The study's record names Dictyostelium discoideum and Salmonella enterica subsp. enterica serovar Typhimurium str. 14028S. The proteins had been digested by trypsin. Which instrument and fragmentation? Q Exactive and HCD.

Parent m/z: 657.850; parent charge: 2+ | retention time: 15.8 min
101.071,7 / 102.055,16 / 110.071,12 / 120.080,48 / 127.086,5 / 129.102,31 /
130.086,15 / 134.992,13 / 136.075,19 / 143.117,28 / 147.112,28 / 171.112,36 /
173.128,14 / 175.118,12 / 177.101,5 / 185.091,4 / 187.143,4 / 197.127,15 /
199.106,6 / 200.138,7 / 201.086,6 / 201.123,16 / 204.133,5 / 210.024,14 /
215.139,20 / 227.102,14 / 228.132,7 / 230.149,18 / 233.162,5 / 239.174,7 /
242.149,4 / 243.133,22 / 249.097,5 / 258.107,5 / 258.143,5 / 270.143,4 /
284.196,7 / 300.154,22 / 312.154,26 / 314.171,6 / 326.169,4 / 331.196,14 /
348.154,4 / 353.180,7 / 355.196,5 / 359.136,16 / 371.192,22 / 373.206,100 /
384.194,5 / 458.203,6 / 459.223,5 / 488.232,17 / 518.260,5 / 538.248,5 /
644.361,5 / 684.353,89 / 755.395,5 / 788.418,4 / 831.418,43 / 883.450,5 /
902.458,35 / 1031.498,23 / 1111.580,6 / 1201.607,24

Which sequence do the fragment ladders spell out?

The precursor ion at m/z 657.850 carries charge 2+, so its neutral mass is 1313.685 Da.

Here is the y series, read from the C-terminus and starting from water plus a proton (19.018):
y1 147.112: +128.094 = K
y3 373.206: +226.094 = a gap that could be E + P
y4 488.232: +115.026 = D
y6 684.353: +196.121 = a gap that could be P + V
y7 831.418: +147.065 = F
y8 902.458: +71.040 = A
y9 1031.498: +129.040 = E
y11 1201.607: +170.109 = a gap that could be A + V, or G + L/I
From: last y ion; to: whole peptide (MH+); difference: 113.09 = L/I

For the b series, read from the N-terminus and start from a proton (1.007):
b2 171.112: +170.105 = a gap that could be A + V, or G + L/I
b3 284.196: +113.084 = L/I

Given the precursor mass, the b ion at 171.112 and the y ion at 1201.607 break bonds that are 57.02 apart: G

From these steps alone: LGLEAF(196.121 Da)D(226.094 Da)K. Mass does not tell L from I, so L stands for either.

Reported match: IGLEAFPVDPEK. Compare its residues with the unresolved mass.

Gap 196.121 -> PV (196.121)
Gap 226.094 -> PE (226.095)
Calculated mass 1313.687 Da; observed 1313.685 Da.

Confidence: 99%
Assignments: imm E at 102.055, imm F at 120.080, y1-H2O at 129.102, y1-NH3 at 130.086, a2 at 143.117, y1 at 147.112, b2 at 171.112, internal PV at 197.127, internal PE-CO at 199.106, internal EA at 201.086, internal LE-CO at 215.139, internal PE at 227.102, internal LE at 243.133, y2-H2O at 258.143, b3 at 284.196, internal GLE at 300.154, internal PVD at 312.154, internal LEA at 314.171, internal EAF at 348.154, y3-H2O at 355.196, internal GLEA at 371.192, y3 at 373.206, internal FPVD at 459.223, y4 at 488.232, internal PVDPE at 538.248, y6 at 684.353, y7 at 831.418, y8 at 902.458, y9 at 1031.498, y11 at 1201.607